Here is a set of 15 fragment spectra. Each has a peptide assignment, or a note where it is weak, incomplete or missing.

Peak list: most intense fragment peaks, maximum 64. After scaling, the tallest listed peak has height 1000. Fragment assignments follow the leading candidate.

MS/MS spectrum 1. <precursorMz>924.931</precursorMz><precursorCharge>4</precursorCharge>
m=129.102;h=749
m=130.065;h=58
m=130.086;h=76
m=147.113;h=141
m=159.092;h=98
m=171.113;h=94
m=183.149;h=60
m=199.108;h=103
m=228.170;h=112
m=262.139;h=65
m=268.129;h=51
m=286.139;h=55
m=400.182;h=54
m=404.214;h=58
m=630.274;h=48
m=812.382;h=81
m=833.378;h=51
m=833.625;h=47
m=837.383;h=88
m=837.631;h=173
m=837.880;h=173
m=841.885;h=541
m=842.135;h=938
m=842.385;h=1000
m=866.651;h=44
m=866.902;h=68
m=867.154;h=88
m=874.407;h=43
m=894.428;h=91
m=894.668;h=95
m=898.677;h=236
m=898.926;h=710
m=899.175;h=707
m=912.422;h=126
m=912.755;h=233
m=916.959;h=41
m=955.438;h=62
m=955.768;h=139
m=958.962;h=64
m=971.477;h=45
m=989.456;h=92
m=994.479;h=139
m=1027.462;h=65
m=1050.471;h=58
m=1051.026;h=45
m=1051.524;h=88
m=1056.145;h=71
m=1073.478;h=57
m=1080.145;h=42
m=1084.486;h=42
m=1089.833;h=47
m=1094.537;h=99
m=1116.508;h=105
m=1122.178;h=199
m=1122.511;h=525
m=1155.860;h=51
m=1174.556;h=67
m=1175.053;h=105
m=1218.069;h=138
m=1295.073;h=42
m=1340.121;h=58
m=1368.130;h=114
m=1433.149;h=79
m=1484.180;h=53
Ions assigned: no assignments
Rank 1: unknown

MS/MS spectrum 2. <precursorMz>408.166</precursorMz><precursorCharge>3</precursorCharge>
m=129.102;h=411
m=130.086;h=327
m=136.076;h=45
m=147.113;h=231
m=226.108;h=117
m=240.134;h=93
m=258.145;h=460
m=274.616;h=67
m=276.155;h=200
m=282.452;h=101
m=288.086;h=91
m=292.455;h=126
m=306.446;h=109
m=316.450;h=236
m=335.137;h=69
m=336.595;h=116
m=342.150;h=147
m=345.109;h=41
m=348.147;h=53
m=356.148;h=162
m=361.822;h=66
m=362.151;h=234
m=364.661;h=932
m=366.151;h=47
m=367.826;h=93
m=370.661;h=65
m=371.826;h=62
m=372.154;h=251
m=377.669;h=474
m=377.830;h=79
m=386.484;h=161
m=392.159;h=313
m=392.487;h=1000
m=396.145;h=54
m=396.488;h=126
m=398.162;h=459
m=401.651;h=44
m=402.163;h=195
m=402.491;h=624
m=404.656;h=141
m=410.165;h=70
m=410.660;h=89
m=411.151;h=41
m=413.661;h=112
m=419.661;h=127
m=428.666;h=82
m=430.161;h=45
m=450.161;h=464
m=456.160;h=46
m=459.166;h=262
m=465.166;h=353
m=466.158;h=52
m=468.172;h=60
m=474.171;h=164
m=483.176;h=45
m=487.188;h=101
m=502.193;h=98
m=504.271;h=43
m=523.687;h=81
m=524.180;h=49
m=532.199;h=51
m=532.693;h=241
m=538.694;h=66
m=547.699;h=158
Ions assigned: no assignments
Rank 1: no confident match

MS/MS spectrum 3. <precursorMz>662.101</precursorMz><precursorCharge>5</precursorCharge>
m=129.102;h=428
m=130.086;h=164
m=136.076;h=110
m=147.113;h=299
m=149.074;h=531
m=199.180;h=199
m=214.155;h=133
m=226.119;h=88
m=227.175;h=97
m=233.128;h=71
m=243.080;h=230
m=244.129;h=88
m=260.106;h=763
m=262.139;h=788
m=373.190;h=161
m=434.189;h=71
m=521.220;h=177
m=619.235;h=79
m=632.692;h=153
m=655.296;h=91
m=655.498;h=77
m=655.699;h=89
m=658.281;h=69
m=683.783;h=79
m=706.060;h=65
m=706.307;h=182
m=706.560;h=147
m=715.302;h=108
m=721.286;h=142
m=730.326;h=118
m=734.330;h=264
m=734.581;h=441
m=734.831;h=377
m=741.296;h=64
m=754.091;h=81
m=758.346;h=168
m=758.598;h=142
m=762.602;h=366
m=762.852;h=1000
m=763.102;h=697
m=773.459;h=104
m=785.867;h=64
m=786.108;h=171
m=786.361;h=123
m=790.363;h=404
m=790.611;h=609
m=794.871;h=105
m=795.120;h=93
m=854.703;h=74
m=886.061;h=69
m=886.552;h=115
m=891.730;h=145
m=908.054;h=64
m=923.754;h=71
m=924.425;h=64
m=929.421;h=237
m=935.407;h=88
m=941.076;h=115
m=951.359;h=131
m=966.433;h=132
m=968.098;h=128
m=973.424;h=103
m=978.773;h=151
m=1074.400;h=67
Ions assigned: y2 at 262.14, b2 at 260.11, y1-H2O at 129.10, y1 at 147.11, b21+++ at 929.42, b2-NH3 at 243.08, y5 at 521.22, y1-NH3 at 130.09, b3 at 373.19, y23+++ at 978.77, y17+++ at 721.29, y15++ at 951.36, y22+++ at 941.08, Imm-Y at 136.08, y6 at 715.30, y2-H2O at 244.13, y10++ at 619.24, y4 at 434.19, y9 at 1074.40, y21+++ at 908.05
Rank 1: MQILVERFKPYC(cam)NFDKYDEDH(cam)SGDDK (possible) / MQILVERFKPYC(cam)NFDKYDE(cam)DHSGDDK (unlikely) / MQILVERFKPYC(cam)NFDKYDED(cam)HSGDDK (unlikely) / MQILVERFKPYC(cam)NFDKYD(cam)EDHSGDDK (unlikely)

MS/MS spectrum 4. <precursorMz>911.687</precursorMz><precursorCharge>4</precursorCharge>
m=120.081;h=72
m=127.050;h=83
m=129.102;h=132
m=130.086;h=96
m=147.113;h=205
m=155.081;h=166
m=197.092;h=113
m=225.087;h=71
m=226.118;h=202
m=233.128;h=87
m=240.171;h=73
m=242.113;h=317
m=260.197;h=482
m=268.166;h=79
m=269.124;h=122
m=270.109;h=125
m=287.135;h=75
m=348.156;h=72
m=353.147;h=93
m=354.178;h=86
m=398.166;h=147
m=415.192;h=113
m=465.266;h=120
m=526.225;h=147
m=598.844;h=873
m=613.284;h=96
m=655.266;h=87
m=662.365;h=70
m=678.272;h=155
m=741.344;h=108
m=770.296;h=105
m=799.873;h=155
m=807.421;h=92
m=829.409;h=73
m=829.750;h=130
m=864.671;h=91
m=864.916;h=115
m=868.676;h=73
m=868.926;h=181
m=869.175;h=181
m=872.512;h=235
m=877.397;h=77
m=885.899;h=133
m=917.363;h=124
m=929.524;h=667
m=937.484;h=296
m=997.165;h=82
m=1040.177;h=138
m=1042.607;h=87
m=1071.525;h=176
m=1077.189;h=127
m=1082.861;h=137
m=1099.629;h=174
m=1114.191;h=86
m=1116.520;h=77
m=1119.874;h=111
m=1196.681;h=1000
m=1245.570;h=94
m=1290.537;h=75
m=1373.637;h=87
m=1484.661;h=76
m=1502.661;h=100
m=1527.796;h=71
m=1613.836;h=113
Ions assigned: y11 at 1196.68, y11++ at 598.84, y8 at 929.52, y2 at 260.20, a2 at 242.11, y17++ at 937.48, y1 at 147.11, internal-PQ at 226.12, y31++++ M+1 at 868.93, y31++++ M+2 at 869.18, y10 at 1099.63, internal-PG at 155.08, internal-PYSSNE at 678.27, b3 at 398.17, b4 at 526.23, y28+++ at 1040.18, y29+++ at 1082.86, b15++ at 885.90, y1-H2O at 129.10, y23+++ M+1 at 829.75, b2 at 270.11, b7 at 917.36, internal-PGN at 269.12, y8++ at 465.27, y15 at 1613.84, b6 at 770.30, b12 at 1502.66, y1-NH3 at 130.09, y15++ at 807.42, b5 at 655.27, y9 at 1042.61, internal-PQQ at 354.18, y27+++ at 997.17, internal-PGI at 268.17, b12-H2O at 1484.66, y23+++ at 829.41, y31++++ at 868.68, Imm-F at 120.08, internal-PYS at 348.16, y5 at 662.37
Rank 1: (cam)-DPQQEDFLQGRMPGNPYSSNEPGIGPLMRDIK (likely)

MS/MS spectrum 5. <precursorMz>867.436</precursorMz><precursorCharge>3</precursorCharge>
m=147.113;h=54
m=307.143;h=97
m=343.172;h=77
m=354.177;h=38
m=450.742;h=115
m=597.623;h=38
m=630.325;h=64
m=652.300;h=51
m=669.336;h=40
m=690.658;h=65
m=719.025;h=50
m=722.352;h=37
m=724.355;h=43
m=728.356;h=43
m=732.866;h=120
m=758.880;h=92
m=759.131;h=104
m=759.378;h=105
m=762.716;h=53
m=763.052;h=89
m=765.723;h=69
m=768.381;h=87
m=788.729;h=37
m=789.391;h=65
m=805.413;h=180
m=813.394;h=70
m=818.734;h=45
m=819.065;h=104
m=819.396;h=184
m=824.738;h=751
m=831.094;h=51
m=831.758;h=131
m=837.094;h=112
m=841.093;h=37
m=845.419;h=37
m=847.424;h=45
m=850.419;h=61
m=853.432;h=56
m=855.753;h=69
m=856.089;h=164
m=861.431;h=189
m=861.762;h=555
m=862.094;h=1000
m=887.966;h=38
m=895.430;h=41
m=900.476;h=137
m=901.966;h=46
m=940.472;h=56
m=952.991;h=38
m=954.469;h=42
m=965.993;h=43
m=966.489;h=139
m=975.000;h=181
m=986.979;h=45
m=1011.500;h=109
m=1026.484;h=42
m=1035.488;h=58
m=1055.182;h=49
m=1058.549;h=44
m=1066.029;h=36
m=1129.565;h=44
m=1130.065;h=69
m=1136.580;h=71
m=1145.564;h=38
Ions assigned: no assignments
Rank 1: unassigned

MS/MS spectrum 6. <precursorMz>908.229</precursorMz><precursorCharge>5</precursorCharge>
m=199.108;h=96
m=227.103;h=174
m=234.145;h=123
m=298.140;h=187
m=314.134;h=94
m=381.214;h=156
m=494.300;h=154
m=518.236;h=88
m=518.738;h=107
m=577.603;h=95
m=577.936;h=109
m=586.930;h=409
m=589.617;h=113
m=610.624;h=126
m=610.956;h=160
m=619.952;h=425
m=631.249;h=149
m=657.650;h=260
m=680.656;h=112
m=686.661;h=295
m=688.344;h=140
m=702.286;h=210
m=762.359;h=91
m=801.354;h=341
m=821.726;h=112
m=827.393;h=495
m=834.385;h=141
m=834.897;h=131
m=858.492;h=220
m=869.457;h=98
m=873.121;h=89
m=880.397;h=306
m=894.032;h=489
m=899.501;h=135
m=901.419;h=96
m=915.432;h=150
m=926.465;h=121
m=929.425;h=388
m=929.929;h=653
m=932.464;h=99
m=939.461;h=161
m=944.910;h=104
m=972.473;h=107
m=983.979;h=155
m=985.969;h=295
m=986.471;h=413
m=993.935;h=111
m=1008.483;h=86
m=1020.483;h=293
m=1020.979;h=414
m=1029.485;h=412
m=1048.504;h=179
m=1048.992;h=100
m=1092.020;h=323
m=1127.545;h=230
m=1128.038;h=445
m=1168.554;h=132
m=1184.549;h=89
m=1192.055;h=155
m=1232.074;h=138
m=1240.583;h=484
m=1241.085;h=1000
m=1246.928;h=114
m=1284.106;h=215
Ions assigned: b15++ M+1 at 929.93, y22+++ at 827.39, y11 at 1240.58, y20++ M+1 at 1128.04, b15+++ at 619.95, b17-NH3++ at 1020.98, b16++ M+1 at 986.47, b17++ at 1029.49, b14+++ at 586.93, b15++ at 929.43, b7 at 801.35, y19++ at 1092.02, b8-H2O at 880.40, b17+++ at 686.66, b16++ at 985.97, b17-H2O++ at 1020.48, b16+++ at 657.65, y20++ at 1127.55, y23++ at 1284.11, b6 at 702.29, internal-PEA at 298.14, y18++ at 1048.50, internal-PE at 227.10, y8 at 939.46, y3 at 381.21, y17++ at 983.98, y21++ at 1192.06, y4 at 494.30, b5 at 631.25, y22-NH3++ at 1232.07, y2 at 234.15, y16++ at 926.47, b9++ M+1 at 518.74, internal-PE-CO at 199.11, internal-SPE at 314.13, b9++ at 518.24
Rank 1: (cam)-HFSSDAVPHPRFYC(cam)VLSPEASEDDLNRLDSVAC(cam)DVLFSK (possible) / H(cam)FSSDAVPHPRFYC(cam)VLSPEASEDDLNRLDSVAC(cam)DVLFSK (unlikely) / HFSSD(cam)AVPHPRFYC(cam)VLSPEASEDDLNRLDSVAC(cam)DVLFSK (unlikely)

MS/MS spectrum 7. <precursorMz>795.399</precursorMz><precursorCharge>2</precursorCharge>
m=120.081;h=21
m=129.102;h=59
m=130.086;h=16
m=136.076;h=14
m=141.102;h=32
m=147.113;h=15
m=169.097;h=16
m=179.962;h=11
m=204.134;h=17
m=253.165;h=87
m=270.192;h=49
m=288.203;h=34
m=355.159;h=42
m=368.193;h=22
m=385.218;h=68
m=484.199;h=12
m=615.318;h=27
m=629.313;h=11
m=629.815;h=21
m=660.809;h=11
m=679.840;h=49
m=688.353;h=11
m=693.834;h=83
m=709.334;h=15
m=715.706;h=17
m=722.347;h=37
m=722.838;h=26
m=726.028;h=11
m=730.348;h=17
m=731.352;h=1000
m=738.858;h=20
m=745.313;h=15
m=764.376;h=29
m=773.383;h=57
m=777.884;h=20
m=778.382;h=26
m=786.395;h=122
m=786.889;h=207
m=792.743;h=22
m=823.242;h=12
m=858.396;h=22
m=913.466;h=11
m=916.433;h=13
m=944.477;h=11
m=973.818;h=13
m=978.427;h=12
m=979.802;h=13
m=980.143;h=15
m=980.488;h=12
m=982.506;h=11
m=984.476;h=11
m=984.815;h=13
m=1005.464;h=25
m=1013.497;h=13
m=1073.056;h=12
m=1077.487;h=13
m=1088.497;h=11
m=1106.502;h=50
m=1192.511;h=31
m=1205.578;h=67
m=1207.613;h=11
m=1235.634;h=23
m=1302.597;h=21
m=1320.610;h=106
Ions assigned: prec-NH3++ at 786.89, prec-H2O++ at 786.40, y11 at 1320.61, b2-NH3 at 253.17, b11++ at 693.83, b3 at 385.22, y10 at 1205.58, y1-H2O at 129.10, y9 at 1106.50, b2 at 270.19, y3 at 355.16, b12++ at 722.35, y8 at 1005.46, b10 at 1235.63, y7 at 858.40, b3-NH3 at 368.19, y11-H2O at 1302.60, Imm-F at 120.08, y12++ at 738.86, y2 at 204.13, y12-NH3++ at 730.35, y1-NH3 at 130.09, y6 at 745.31, y1 at 147.11, y4 at 484.20, y11++ at 660.81, y9-H2O at 1088.50
Rank 1: IRDVTFLFNEEGK plus a sodium ion in place of a proton (+21.982 Da), site not determined (probable)

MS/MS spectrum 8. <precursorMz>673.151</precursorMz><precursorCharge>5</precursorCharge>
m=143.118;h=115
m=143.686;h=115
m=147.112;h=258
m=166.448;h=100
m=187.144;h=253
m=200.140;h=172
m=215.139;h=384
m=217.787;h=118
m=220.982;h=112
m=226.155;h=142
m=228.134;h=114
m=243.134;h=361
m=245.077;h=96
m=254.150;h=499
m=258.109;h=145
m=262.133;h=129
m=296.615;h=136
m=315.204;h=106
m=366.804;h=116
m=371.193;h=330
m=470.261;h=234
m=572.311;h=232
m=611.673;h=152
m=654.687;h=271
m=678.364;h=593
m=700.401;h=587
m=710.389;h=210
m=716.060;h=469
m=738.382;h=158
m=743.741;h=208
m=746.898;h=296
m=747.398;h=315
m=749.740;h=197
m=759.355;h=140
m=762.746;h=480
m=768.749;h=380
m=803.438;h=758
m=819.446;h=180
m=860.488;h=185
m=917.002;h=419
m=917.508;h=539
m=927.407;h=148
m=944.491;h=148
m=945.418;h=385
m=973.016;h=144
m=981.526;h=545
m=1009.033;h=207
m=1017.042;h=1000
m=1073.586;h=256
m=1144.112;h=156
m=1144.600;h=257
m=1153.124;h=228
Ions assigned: y17++ at 1017.04, y13++ at 803.44, y17+++ at 678.36, y6 at 700.40, y16++ at 981.53, y15++ M+1 at 917.51, y18+++ at 716.06, y15++ at 917.00, b9 at 945.42, a2 at 215.14, y20+++ at 768.75, b2 at 243.13, b3 at 371.19, y12++ M+1 at 747.40, y12++ at 746.90, y16+++ at 654.69, y1 at 147.11, y18++ at 1073.59, b4 at 470.26, y19+++ at 749.74, internal-QV-CO at 200.14, y12-NH3++ at 738.38, y20-NH3++ at 1144.11, y15+++ at 611.67, b9-H2O at 927.41, internal-EQ at 258.11, y16-NH3++ at 973.02, b7 at 759.36, internal-QV at 228.13, internal-DE at 245.08
Rank 1: LEQVSSDEGIGTLAENLLEALREH(cam)PDVNKK (possible) / LEQVSSDEGIGTLAENLLE(cam)ALREHPDVNKK (unlikely) / LEQVSSDEGIGTLAENLLEALRE(cam)HPDVNKK (unlikely)

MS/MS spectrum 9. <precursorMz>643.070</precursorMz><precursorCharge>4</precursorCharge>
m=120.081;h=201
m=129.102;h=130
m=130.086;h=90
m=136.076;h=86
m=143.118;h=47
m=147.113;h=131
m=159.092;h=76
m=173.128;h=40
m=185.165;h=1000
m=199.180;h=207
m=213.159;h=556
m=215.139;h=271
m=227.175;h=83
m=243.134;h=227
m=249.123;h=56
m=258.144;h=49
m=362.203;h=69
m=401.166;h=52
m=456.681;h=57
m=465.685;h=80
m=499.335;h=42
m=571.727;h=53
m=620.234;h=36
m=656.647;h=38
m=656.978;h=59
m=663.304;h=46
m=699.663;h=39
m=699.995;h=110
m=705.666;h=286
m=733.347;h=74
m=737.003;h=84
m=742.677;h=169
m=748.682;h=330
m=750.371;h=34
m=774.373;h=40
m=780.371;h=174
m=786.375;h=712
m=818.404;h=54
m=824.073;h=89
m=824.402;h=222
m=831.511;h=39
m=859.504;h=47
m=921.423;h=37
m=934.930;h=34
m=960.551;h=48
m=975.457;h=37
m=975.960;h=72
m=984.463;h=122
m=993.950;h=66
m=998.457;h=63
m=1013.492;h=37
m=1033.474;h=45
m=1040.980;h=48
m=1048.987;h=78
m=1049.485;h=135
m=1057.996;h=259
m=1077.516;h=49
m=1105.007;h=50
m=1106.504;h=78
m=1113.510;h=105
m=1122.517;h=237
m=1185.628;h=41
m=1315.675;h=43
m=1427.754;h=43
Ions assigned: a2 at 185.17, y20+++ at 786.38, b2 at 213.16, y19+++ at 748.68, y18+++ at 705.67, internal-IE-CO at 215.14, y18++ at 1058.00, y19++ at 1122.52, internal-IE at 243.13, y21+++ M+1 at 824.40, internal-LI-CO at 199.18, Imm-F at 120.08, y18-NH3++ at 1049.49, y1 at 147.11, y1-H2O at 129.10, y17++ at 984.46, y19-H2O++ at 1113.51, y1-NH3 at 130.09, y21+++ at 824.07, internal-LI at 227.18, y8++ at 465.69, y18-H2O++ at 1048.99, y17-H2O++ M+1 at 975.96, y3 at 362.20, y17+++ M+1 at 656.98, y8-H2O++ at 456.68, y10++ at 571.73, y2-NH3 at 258.14, y17+++ at 656.65, y17-H2O++ at 975.46, y11-NH3++ at 620.23
Rank 1: VLIEFSLLRLENPDEAC(cam)AVSQK plus a calcium ion in place of two protons (+37.947 Da), site not determined (possible)

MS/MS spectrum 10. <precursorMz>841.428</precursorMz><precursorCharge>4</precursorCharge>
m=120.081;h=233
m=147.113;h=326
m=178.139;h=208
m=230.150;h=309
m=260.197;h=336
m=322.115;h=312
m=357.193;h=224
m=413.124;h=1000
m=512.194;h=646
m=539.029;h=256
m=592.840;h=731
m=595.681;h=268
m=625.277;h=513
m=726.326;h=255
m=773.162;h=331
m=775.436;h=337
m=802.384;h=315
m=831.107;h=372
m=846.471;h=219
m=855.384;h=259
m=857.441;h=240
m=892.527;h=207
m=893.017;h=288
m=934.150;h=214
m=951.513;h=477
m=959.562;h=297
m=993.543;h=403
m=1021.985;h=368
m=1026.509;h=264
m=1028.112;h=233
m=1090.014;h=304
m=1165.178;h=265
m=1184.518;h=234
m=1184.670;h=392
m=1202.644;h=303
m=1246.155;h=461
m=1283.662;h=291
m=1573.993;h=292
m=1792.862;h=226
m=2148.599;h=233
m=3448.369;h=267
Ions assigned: b3 at 413.12, y11++ at 592.84, b4 at 512.19, b5 at 625.28, y18++ at 993.54, y11 at 1184.67, y7 at 775.44, y2 at 260.20, y1 at 147.11, b20++ at 1090.01, y9 at 959.56, b7-H2O at 855.38, b6 at 726.33, Imm-F at 120.08, y8 at 846.47, y16++ at 892.53
Rank 1: DC(cam)HVLTFSSSGSVSDHLVLHPQLATGN(-nh3)FIIK (unlikely)

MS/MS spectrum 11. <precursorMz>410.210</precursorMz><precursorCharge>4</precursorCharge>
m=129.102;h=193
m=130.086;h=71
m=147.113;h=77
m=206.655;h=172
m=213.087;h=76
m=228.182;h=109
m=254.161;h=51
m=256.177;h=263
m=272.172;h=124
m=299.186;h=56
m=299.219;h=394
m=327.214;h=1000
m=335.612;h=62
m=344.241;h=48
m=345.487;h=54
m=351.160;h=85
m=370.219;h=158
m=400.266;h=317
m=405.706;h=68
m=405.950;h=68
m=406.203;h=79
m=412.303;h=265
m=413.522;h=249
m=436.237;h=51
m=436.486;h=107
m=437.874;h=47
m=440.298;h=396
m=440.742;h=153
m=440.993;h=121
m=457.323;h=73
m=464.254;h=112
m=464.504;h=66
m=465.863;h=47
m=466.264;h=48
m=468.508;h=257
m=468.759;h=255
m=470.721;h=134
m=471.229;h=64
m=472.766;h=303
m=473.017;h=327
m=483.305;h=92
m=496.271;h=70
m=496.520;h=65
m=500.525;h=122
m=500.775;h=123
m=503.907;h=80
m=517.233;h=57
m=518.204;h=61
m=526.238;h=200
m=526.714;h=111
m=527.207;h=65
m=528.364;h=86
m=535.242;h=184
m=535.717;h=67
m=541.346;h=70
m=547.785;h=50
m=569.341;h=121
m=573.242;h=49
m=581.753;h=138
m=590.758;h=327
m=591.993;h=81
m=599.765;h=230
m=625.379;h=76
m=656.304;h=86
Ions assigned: b3 at 327.21, b4 at 440.30, a3 at 299.22, y9-H2O++ at 590.76, y3 at 400.27, a4 at 412.30, b2 at 256.18, b10+++ at 413.52, y9++ at 599.77, y8-H2O++ at 526.24, y1-H2O at 129.10, y8++ at 535.24, y7++ at 470.72, b5 at 569.34, a2 at 228.18, y10++ at 656.30, y4 at 528.36, b7-H2O++ at 406.20, y1 at 147.11, y5-NH3 at 625.38, y1-NH3 at 130.09, a5 at 541.35, prec-NH3++++ at 405.95, prec-H2O++++ at 405.71, internal-PR at 254.16, y10+++ at 437.87
Rank 1: RVALEEMENKPRK and a potassium ion in place of a proton (+37.956 Da), position not fixed by the fragments (probable)

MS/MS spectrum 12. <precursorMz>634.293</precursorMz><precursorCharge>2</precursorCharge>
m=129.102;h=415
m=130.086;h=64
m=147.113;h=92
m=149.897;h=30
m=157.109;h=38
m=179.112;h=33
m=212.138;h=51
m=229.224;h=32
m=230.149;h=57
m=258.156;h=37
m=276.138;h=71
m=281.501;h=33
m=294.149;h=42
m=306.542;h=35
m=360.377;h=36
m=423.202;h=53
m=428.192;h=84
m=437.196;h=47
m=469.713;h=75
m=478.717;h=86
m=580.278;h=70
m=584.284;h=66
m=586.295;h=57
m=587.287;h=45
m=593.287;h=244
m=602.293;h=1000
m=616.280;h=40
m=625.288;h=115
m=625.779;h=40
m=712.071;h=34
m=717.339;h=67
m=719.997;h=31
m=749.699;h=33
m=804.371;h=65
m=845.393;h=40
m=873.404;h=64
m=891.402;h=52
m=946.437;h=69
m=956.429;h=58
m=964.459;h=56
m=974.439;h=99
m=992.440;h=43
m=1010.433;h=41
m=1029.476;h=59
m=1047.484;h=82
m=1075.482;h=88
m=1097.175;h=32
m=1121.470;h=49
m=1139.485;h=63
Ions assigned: no assignments
Rank 1: not identified

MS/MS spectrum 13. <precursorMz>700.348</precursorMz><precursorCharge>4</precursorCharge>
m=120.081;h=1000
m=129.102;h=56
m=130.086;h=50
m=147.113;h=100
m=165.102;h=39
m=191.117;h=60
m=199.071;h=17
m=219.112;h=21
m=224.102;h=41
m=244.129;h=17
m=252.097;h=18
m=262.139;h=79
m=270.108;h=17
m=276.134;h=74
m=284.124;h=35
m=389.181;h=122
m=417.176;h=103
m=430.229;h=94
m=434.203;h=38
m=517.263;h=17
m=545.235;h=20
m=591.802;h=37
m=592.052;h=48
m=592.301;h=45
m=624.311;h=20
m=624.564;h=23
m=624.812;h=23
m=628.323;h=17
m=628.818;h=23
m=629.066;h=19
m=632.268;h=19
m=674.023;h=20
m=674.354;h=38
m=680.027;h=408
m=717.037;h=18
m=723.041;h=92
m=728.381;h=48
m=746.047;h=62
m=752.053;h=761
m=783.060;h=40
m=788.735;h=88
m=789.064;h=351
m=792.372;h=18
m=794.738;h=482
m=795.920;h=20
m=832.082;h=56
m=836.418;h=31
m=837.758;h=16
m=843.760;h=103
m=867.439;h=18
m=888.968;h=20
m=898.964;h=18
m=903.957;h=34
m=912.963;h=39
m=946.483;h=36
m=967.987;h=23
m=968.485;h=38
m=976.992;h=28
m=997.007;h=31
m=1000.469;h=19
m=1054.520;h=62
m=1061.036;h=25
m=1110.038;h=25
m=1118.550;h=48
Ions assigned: Imm-F at 120.08, y21+++ at 752.05, y22+++ at 794.74, y19+++ at 680.03, a4 at 389.18, y23+++ at 843.76, b4 at 417.18, y1 at 147.11, y4 at 430.23, y20+++ at 723.04, y2 at 262.14, internal-FQ at 276.13, internal-AF-CO at 191.12, y1-H2O at 129.10, y1-NH3 at 130.09, y14++ at 728.38, b17++ at 968.49, internal-SAFQ at 434.20, internal-PAD at 284.12, y16++ at 836.42, y12++ M+1 at 628.82, internal-AF at 219.11, b5 at 545.24, b6 at 632.27, y10 at 1000.47, y24+++ at 867.44, y8 at 792.37, b3-H2O at 252.10, b3 at 270.11, b2 at 199.07, y2-H2O at 244.13, y5 at 517.26, y12++ at 628.32
Rank 1: (pyro)-ESAFQSEPRISESLVRHASTSSPADK (possible)

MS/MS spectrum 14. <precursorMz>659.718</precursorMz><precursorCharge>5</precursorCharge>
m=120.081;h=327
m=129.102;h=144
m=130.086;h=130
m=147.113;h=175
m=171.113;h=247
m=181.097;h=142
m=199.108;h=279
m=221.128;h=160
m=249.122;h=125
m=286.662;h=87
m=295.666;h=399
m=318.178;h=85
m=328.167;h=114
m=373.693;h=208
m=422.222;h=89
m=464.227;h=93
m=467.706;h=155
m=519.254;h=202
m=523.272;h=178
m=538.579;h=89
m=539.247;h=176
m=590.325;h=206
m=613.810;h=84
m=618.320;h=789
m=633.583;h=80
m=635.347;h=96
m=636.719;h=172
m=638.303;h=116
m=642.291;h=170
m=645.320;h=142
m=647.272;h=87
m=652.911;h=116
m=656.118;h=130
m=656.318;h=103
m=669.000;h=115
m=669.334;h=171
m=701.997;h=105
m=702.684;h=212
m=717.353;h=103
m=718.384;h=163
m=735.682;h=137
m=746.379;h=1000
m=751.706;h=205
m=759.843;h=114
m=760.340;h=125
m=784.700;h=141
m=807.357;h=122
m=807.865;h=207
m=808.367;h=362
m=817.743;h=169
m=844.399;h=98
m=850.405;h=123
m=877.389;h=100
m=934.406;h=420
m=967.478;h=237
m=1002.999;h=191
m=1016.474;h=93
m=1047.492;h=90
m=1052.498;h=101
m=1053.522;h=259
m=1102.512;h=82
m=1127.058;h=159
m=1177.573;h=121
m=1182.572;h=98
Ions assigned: b7 at 746.38, b6 at 618.32, y9 at 934.41, Imm-F at 120.08, internal-PT at 199.11, y20-H3PO4++ at 1053.52, internal-LG at 171.11, y18-H3PO4++ at 967.48, b7++ at 373.69, a6 at 590.33, b5 at 519.25, y19-H3PO4++ at 1003.00, y5 at 523.27, y1 at 147.11, a7 at 718.38, internal-TF-CO at 221.13, y21-H3PO4++ at 1127.06, y9++ at 467.71, y1-H2O at 129.10, internal-PT-H2O at 181.10, prec-H2O^5 at 656.12, y1-NH3 at 130.09, internal-TF at 249.12, y23+++ at 850.41, y22-H3PO4++ at 1177.57, prec-NH3^5 at 656.32, y7 at 717.35, y8 at 877.39, b9-NH3++ at 464.23, y18++ at 1016.47, y10 at 1047.49, y4 at 422.22, y20++ at 1102.51
Rank 1: SSRTSVQPTFTASQYRALS(ph)VLGC(cam)GHTSSTK (likely) / SSRTSVQPTFTAS(ph)QYRALSVLGC(cam)GHTSSTK (unlikely)

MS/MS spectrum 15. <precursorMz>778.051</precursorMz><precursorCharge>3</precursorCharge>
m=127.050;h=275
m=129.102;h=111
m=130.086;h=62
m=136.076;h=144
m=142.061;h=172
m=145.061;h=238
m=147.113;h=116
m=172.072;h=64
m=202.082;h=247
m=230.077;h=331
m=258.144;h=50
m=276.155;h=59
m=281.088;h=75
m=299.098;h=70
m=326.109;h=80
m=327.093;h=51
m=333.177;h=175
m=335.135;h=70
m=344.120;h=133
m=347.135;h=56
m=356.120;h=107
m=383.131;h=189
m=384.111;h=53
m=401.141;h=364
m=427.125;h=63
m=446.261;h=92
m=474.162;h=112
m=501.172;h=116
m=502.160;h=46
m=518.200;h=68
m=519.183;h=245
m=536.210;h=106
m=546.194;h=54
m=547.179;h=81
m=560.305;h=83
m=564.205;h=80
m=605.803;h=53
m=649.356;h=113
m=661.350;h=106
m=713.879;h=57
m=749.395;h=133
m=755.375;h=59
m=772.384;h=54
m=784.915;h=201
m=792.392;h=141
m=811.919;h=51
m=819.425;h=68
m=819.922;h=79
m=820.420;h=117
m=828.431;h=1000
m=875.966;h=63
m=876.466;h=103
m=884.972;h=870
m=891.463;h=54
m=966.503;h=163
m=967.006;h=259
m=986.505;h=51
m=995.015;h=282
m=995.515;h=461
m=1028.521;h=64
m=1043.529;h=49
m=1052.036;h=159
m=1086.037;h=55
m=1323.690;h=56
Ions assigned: y15++ at 828.43, y16++ at 884.97, y18++ M+1 at 995.52, b4 at 401.14, b2 at 230.08, y18++ at 995.02, y17++ M+1 at 967.01, a2 at 202.08, a1 at 145.06, y14++ at 784.92, b4-H2O at 383.13, y3 at 333.18, y17++ at 966.50, y19++ at 1052.04, Imm-Y at 136.08, y7 at 792.39, b3 at 344.12, y13++ at 749.40, y15-NH3++ M+1 at 820.42, y1 at 147.11, y11++ at 649.36, y1-H2O at 129.10, a5 at 536.21, y6 at 661.35, y16-NH3++ at 876.47, y4 at 446.26, y5 at 560.31, b5-NH3 at 547.18, b3-H2O at 326.11, b5 at 564.21, y15-NH3++ at 819.92, internal-NGY at 335.14, y15-H2O++ at 819.43, internal-GN at 172.07, y9 at 1028.52, y16-H2O++ at 875.97, y1-NH3 at 130.09, y2 at 276.16, y12++ at 713.88, b5-H2O at 546.19, y8 at 891.46, b4-NH3 at 384.11, b3-NH3 at 327.09, y18-NH3++ at 986.51, y2-H2O at 258.14, y19-NH3++ at 1043.53
Rank 1: (cam)-DGNGYISAAELRHVMTNLGEK (possible) / D(cam)GNGYISAAELRHVMTNLGEK (unlikely)

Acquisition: Protein cleavage by trypsin. Instrument: Orbitrap Exploris 480 (fragmentation by HCD).